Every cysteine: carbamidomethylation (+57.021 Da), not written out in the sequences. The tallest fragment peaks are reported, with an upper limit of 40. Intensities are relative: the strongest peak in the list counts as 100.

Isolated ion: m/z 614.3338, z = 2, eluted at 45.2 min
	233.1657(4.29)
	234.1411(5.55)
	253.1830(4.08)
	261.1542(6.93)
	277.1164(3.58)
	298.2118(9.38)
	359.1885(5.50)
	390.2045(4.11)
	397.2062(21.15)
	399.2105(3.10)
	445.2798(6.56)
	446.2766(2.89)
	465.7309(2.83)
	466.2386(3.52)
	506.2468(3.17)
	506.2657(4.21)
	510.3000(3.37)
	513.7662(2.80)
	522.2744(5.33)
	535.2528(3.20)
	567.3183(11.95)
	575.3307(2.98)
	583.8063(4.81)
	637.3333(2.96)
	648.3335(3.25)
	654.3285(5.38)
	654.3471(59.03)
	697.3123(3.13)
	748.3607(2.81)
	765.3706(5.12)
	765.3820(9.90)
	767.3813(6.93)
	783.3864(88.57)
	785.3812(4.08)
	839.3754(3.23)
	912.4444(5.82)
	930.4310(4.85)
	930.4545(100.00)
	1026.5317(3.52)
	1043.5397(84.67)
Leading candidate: AILFESGIYSK (99%)
Modifications: none | Calculated mass: 1226.6547 Da | Explained intensity: 81% | Bonds covered: 7 of 10 | Species: Candidatus Lokiarchaeum | Order taken from the database: A1-I2, G7-I8, S10-K11
What each peak is:
234.1411 → y2 +SK
397.2062 → y3 +Y
567.3183 → y5 +GI
654.3471 → y6 +S
783.3864 → y7 +E
930.4545 → y8 +F
465.7309 → y8²⁺
1043.5397 → y9 +L
522.2744 → y9²⁺
298.2118 → b3 +AIL
445.2798 → b4 +F
765.3820 → y7-H2O
912.4444 → y8-H2O
513.7662 → y9-NH3²⁺
277.1164 → internal FE
390.2045 → internal LFE

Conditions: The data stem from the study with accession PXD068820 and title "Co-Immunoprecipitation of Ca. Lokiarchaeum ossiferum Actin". This sample is of Candidatus Lokiarchaeum ossiferum origin. Conditions of this sample: material: formaldehyde-crosslinked cell lysate; treatment: anti-Lokiactin antibody pull-down; extract: immunoprecipitation, on-bead digest. Digestion protease: trypsin. The data come from timsTOF HT.